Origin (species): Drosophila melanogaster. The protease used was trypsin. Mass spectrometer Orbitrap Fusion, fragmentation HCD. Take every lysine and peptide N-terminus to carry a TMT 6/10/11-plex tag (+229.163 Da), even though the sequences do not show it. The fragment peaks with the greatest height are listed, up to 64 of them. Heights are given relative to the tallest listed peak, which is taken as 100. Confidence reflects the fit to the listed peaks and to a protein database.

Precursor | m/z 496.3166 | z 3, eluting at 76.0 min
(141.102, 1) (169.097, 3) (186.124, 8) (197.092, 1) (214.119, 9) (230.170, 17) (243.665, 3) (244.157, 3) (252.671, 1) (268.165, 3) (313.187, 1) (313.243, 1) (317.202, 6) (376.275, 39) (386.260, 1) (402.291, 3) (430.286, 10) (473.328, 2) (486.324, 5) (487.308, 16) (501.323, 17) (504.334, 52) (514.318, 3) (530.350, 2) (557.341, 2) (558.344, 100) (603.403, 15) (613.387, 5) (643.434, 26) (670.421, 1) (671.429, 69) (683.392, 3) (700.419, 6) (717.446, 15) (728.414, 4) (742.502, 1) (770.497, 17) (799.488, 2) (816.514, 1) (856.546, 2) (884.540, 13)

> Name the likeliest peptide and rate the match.
SLAGIVNVQK 99%

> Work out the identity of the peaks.
internal VN-CO: 186.124
internal VN: 214.119
cleaved tag: 230.170
y2-NH3^2: 244.157
y2^2: 252.671
internal VNV: 313.187
b1: 317.202
y1: 376.275
a2: 402.291
b2: 430.286
a3: 473.328
y2-H2O: 486.324
y2-NH3: 487.308
b3: 501.323
y2: 504.334
a4: 530.350
b4: 558.344
y3: 603.403
a5: 643.434
b5: 671.429
y4-NH3: 700.419
y4: 717.446
a6: 742.502
b6: 770.497
y5-NH3: 799.488
y5: 816.514
a7: 856.546
b7: 884.540

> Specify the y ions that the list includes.
y1, y2, y3, y4 and y5.

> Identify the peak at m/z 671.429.
m/z 671.429 is assigned as b5, that is, the first 5 residues (SLAGI), charge 1+.